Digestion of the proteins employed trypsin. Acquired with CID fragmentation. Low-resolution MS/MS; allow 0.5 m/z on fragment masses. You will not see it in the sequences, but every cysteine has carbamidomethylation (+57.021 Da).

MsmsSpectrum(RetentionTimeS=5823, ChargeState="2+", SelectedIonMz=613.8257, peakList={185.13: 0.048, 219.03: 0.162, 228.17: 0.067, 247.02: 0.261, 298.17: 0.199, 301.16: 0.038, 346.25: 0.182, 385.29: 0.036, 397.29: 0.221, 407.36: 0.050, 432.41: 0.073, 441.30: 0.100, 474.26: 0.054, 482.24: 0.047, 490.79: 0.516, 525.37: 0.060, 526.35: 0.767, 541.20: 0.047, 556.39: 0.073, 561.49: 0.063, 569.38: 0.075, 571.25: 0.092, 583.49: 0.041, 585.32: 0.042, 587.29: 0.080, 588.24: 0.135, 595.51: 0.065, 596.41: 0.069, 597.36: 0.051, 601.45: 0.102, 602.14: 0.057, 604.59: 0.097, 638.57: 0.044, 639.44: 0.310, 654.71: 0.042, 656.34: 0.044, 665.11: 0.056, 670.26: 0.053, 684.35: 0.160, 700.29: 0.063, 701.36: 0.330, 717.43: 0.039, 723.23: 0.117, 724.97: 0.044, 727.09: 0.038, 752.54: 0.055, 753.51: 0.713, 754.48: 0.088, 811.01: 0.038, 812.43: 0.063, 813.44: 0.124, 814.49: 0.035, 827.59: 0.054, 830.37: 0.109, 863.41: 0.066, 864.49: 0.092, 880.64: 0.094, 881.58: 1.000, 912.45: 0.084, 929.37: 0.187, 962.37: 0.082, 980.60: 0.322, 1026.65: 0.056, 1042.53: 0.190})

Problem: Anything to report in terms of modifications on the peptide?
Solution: The answer is yes: a heavy SILAC label on R10.

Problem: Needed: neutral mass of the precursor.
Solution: First m/z − 1.00728, then × 2: 1225.637 Da.

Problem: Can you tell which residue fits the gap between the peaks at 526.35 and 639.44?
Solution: gap=113.09; residue=leucine or isoleucine (L/I); residue mass=113.08

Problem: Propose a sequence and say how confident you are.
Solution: DMVQNIEVLR(+10) (confidence 99%)

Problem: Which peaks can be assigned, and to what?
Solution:
| m/z | ion |
|---|---|
| 185.13 | y1+ |
| 298.17 | y2+ |
| 397.29 | y3+ |
| 526.35 | y4+ |
| 639.44 | y5+ |
| 753.51 | y6+ |
| 881.58 | y7+ |
| 441.30 | y7++ |
| 980.60 | y8+ |
| 490.79 | y8++ |
| 556.39 | y9++ |
| 247.02 | b2+ |
| 346.25 | b3+ |
| 474.26 | b4+ |
| 588.24 | b5+ |
| 701.36 | b6+ |
| 830.37 | b7+ |
| 929.37 | b8+ |
| 1042.53 | b9+ |
| 864.49 | y7-NH3+ |
| 571.25 | b5-NH3+ |
| 684.35 | b6-NH3+ |
| 812.43 | b7-H2O+ |
| 813.44 | b7-NH3+ |
| 912.45 | b8-NH3+ |
| 219.03 | a2+ |
| 754.48 | y6+ isotope |
| 814.49 | b7-NH3+ isotope |